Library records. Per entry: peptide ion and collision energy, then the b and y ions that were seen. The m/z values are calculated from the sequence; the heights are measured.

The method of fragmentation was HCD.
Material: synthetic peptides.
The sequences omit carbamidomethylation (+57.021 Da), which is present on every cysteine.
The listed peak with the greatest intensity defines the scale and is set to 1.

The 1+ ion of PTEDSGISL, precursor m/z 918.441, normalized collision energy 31
199.108 | 0.260 [b2]
219.134 | 0.060 [y2]
328.150 | 0.380 [b3]
443.177 | 1.000 [b4]
530.209 | 0.350 [b5]
587.231 | 0.690 [b6]
700.315 | 0.490 [b7]
787.347 | 0.200 [b8]

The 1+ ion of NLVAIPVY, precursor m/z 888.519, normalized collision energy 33
228.134 | 0.600 [b2]
281.150 | 0.070 [y2]
327.203 | 1.000 [b3]
378.202 | 0.370 [y3]
398.240 | 0.790 [b4]
491.286 | 0.050 [y4]
511.324 | 0.050 [b5]

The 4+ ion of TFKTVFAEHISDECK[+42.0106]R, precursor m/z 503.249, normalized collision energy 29
173.116 | 0.020 [y2^2]
175.119 | 0.320 [y1]
249.123 | 0.120 [b2]
253.131 | 0.170 [y3^2]
345.224 | 0.760 [y2]
377.218 | 0.130 [b3]
398.224 | 0.020 [b7^2]
478.266 | 0.190 [b4]
478.554 | 0.060 [y11^3]
505.255 | 1.000 [y3]
531.274 | 0.250 [b9^2]
543.753 | 0.280 [y8^2]
577.334 | 0.270 [b5]
587.816 | 0.030 [b10^2]
587.958 | 0.170 [y14^3]
608.275 | 0.140 [y9^2]
634.298 | 0.220 [y4]
636.981 | 0.100 [y15^3]
643.793 | 0.640 [y10^2]
688.846 | 0.450 [b12^2]
717.328 | 0.570 [y11^2]
724.403 | 0.070 [b6]
749.325 | 0.170 [y5]
753.367 | 0.140 [b13^2]
766.862 | 0.090 [y12^2]
795.440 | 0.030 [b7]
817.386 | 0.200 [y13^2]
836.357 | 0.600 [y6]
924.483 | 0.040 [b8]
949.441 | 0.230 [y7]
1061.542 | 0.030 [b9]
1086.500 | 0.030 [y8]

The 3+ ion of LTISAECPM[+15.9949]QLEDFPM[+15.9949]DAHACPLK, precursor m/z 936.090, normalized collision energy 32
147.113 | 0.170 [y1]
215.139 | 0.730 [b2]
357.250 | 0.580 [y3]
415.255 | 0.080 [b4]
517.280 | 0.300 [y4]
578.268 | 0.620 [y10^2]
588.317 | 0.380 [y5]
651.802 | 0.190 [y11^2]
709.316 | 0.060 [y12^2]
725.376 | 0.250 [y6]
796.413 | 0.480 [y7]
894.408 | 0.080 [y15^2]
911.440 | 0.260 [y8]
1016.452 | 0.750 [y17^2]
1019.454 | 0.080 [b9]
1058.476 | 0.080 [y9]
1096.468 | 0.240 [y18^2]
1147.512 | 0.110 [b10]
1155.529 | 1.000 [y10]
1240.023 | 0.110 [y21^2]
1302.597 | 0.410 [y11]
1417.624 | 0.290 [y12]
1546.667 | 0.250 [y13]
1659.750 | 0.120 [y14]

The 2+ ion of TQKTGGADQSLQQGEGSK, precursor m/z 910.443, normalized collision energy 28
147.113 | 0.020 [y1]
230.114 | 0.420 [b2]
234.145 | 0.040 [y2]
291.166 | 0.220 [y3]
358.208 | 0.190 [b3]
420.209 | 0.050 [y4]
459.256 | 0.250 [b4]
477.230 | 0.260 [y5]
516.278 | 0.080 [b5]
573.299 | 0.030 [b6]
605.289 | 0.210 [y6]
644.336 | 0.080 [b7]
731.842 | 0.010 [y15^2]
733.348 | 0.190 [y7]
759.363 | 0.330 [b8]
765.363 | 0.020 [b15^2]
795.890 | 1.000 [y16^2]
837.390 | 0.040 [b17^2]
846.432 | 0.160 [y8]
859.919 | 0.080 [y17^2]
887.422 | 0.070 [b9]
933.464 | 0.180 [y9]
974.454 | 0.050 [b10]
1061.522 | 0.320 [y10]
1087.538 | 0.110 [b11]
1176.549 | 0.160 [y11]
1215.596 | 0.110 [b12]
1247.586 | 0.060 [y12]
1304.608 | 0.110 [y13]
1343.655 | 0.110 [b13]
1361.629 | 0.310 [y14]
1462.677 | 0.380 [y15]
1529.719 | 0.080 [b15]
1590.772 | 0.070 [y16]

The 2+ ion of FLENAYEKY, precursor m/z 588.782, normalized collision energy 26
182.081 | 0.100 [y1]
261.160 | 0.390 [b2]
310.176 | 0.190 [y2]
390.202 | 0.070 [b3]
439.219 | 0.100 [y3]
458.706 | 0.010 [y7^2]
504.245 | 0.020 [b4]
515.248 | 0.040 [y8^2]
575.282 | 0.060 [b5]
602.282 | 0.140 [y4]
673.319 | 0.110 [y5]
738.346 | 0.020 [b6]
787.362 | 0.290 [y6]
867.388 | 0.030 [b7]
916.405 | 1.000 [y7]
995.483 | 0.040 [b8]
1029.489 | 0.230 [y8]

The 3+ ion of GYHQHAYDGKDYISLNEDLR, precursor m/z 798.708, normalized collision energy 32
175.119 | 0.110 [y1]
288.203 | 0.630 [y2]
347.656 | 0.030 [b6^2]
358.151 | 0.200 [b3]
403.230 | 0.050 [y3]
486.210 | 0.190 [b4]
486.702 | 0.050 [b8^2]
579.260 | 0.100 [b10^2]
623.268 | 0.120 [b5]
636.773 | 0.300 [b11^2]
646.315 | 0.210 [y5]
694.306 | 0.160 [b6]
711.865 | 0.040 [y12^2]
718.305 | 0.180 [b12^2]
759.400 | 0.200 [y6]
774.847 | 0.090 [b13^2]
818.363 | 0.040 [b14^2]
846.432 | 1.000 [y7]
857.369 | 0.080 [b7]
954.958 | 0.090 [y16^2]
959.516 | 0.320 [y8]
972.396 | 0.150 [b8]
996.448 | 0.030 [b17^2]
1018.987 | 0.040 [y17^2]
1029.417 | 0.060 [b9]
1122.579 | 0.170 [y9]
1237.606 | 0.200 [y10]
1422.722 | 0.050 [y12]

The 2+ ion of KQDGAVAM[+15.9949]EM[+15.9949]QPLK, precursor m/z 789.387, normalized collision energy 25
147.113 | 0.190 [y1]
257.161 | 0.230 [b2]
357.250 | 1.000 [y3]
372.188 | 0.960 [b3]
429.209 | 0.120 [b4]
485.308 | 0.100 [y4]
500.246 | 0.280 [b5]
599.315 | 0.680 [b6]
632.344 | 0.230 [y5]
670.352 | 0.320 [b7]
716.334 | 0.500 [b13^2]
725.339 | 0.780 [y13^2]
761.386 | 0.260 [y6]
817.387 | 0.130 [b8]
908.422 | 0.370 [y7]
946.430 | 0.120 [b9]
979.459 | 0.900 [y8]
1078.527 | 0.470 [y9]
1149.564 | 0.100 [y10]
1206.586 | 0.900 [y11]
1221.524 | 0.610 [b11]
1321.613 | 0.710 [y12]
1431.661 | 0.180 [b13]
1449.671 | 0.300 [y13]